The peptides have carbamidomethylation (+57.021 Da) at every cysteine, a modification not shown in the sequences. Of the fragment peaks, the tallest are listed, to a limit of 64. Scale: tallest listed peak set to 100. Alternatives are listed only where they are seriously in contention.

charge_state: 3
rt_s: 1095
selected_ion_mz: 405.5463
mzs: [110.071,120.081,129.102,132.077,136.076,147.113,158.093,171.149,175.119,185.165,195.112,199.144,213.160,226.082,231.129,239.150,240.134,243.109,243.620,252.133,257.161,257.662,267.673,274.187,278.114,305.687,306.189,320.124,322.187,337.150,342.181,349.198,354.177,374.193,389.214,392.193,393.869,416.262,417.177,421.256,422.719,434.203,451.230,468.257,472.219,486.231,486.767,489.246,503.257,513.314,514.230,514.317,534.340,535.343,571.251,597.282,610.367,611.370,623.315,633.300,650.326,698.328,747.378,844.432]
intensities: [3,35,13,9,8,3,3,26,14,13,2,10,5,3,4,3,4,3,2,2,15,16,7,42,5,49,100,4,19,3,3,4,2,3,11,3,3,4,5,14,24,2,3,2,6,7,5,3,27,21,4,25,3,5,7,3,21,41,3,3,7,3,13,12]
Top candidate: NQKPPFNDVR (confidence 99%)
Monoisotopic mass: 1213.6204 Da
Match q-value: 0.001
Neutral mass: 1213.617 Da
Peptide ends: one end was not made by the enzyme
Order not fixed by the main ion series: N1-Q2
Fragment matches: 120.081: immonium F, 158.093: y(1)-NH3, 175.119: y(1), 195.112: y(3)²⁺, 226.082: b(2)-NH3, 243.109: b(2), 243.620: y(4)-NH3²⁺, 252.133: y(4)²⁺, 257.161: y(2)-NH3, 274.187: y(2), 342.181: internal PPF, 354.177: b(3)-NH3, 374.193: y(6)²⁺, 389.214: y(3), 422.719: y(7)²⁺, 451.230: b(4)-NH3, 468.257: b(4), 486.231: y(4)-NH3, 486.767: y(8)²⁺, 503.257: y(4), 571.251: internal PPFND, 633.300: y(5)-NH3, 650.326: y(5), 747.378: y(6), 844.432: y(7)

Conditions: Enzyme used for proteolysis: trypsin. Instrument: Orbitrap Exploris 480; fragmentation: HCD.